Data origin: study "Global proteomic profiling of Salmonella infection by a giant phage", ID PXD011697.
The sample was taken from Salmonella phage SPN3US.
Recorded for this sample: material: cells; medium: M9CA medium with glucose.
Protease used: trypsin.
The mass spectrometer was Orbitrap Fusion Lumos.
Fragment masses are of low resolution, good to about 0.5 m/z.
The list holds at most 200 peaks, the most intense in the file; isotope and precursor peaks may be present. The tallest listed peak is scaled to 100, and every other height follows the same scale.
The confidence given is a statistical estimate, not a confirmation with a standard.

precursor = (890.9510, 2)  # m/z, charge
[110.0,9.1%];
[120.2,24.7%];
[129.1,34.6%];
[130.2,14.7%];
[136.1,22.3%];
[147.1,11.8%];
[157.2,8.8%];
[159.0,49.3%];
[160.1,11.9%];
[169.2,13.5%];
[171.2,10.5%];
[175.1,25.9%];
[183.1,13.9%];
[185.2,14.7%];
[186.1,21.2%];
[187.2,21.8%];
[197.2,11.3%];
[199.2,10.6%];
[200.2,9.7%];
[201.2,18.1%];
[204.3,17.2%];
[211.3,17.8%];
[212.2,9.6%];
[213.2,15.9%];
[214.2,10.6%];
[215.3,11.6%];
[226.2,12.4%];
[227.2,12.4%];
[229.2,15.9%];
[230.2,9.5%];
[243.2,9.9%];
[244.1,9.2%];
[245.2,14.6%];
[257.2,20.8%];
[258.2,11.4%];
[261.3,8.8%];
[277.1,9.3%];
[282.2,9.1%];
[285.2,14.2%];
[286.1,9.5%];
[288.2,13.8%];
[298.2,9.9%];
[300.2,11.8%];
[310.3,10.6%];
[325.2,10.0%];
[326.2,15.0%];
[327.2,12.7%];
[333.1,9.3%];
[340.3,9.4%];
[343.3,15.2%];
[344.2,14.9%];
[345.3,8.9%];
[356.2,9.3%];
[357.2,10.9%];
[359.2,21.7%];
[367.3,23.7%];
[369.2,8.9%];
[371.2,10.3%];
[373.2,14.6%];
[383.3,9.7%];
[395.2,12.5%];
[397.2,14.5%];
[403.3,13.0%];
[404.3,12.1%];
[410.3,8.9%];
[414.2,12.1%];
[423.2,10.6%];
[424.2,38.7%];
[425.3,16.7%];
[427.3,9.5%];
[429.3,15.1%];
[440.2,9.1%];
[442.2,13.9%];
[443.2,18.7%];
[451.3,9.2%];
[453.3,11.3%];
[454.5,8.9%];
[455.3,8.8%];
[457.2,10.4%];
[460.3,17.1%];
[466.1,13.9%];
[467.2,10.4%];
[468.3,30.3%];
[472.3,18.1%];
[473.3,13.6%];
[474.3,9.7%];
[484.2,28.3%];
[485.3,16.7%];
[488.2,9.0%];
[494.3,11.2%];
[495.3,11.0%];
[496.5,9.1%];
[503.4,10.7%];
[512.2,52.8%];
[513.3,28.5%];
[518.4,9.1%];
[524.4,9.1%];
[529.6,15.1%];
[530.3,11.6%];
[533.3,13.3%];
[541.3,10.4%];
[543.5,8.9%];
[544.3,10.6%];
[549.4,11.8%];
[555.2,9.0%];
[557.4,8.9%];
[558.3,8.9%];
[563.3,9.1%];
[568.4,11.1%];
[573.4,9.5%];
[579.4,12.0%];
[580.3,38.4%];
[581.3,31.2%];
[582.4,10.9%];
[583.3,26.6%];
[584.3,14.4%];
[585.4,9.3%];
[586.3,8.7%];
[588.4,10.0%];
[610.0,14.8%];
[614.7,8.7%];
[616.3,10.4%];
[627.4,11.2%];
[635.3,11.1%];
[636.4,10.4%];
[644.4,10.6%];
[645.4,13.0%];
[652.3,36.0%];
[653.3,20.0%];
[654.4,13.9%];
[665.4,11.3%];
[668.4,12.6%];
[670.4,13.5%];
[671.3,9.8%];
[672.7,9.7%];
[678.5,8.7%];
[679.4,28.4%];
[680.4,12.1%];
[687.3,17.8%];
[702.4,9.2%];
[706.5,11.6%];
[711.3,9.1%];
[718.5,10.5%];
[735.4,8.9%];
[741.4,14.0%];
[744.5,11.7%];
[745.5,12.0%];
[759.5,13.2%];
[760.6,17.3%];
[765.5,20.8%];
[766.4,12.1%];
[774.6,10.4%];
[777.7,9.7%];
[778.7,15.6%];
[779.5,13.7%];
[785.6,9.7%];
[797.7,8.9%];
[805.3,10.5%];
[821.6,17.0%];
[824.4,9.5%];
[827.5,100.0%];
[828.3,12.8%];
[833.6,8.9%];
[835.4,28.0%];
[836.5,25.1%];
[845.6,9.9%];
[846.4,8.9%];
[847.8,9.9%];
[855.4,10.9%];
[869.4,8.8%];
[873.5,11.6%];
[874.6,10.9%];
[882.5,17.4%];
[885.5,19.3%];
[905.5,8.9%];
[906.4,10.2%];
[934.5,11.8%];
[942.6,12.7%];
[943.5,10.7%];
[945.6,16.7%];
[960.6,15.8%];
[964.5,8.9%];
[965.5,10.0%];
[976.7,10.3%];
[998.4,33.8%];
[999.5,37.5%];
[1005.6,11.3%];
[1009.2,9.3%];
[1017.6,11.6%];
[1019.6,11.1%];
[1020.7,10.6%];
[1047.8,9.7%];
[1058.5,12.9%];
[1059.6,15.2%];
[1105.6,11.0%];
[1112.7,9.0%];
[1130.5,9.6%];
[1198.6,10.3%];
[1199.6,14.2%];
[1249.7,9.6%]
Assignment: no peptide assigned
Observed mass: 1779.887 Da